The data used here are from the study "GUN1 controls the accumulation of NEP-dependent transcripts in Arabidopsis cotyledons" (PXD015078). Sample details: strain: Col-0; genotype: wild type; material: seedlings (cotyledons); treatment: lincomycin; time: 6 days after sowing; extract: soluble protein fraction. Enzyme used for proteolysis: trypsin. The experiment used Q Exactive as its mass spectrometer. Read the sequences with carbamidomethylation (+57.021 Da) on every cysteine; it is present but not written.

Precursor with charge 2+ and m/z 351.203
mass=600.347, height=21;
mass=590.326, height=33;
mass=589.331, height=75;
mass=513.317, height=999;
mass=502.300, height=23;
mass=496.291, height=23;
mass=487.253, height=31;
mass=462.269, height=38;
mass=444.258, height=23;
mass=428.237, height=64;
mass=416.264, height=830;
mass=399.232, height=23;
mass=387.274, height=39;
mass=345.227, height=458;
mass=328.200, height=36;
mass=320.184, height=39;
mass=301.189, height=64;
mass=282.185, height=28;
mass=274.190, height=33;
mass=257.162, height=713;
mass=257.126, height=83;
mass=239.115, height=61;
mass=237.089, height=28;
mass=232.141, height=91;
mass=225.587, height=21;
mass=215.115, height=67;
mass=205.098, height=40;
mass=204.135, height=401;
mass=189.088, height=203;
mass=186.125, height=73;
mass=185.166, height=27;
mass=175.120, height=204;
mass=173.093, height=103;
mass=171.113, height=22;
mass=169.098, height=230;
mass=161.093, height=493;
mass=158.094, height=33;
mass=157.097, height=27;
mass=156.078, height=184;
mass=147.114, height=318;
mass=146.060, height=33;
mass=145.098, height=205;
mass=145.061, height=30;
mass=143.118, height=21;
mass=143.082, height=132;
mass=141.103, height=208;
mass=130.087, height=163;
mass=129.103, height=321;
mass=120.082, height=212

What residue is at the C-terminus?
The residue is arginine (R).

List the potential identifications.
TSPALGR (99%)

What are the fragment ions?
141.10 [int PA-CO], 143.12 [int LG-CO], 158.09 [y1-NH3], 161.09 [a2], 169.10 [int PA], 171.11 [int LG], 175.12 [y1], 189.09 [b2], 215.12 [y2-NH3], 232.14 [y2], 257.16 [y5^2], 282.19 [int PAL], 328.20 [y3-NH3], 345.23 [y3], 416.26 [y4], 496.29 [y5-NH3], 513.32 [y5], 600.35 [y6]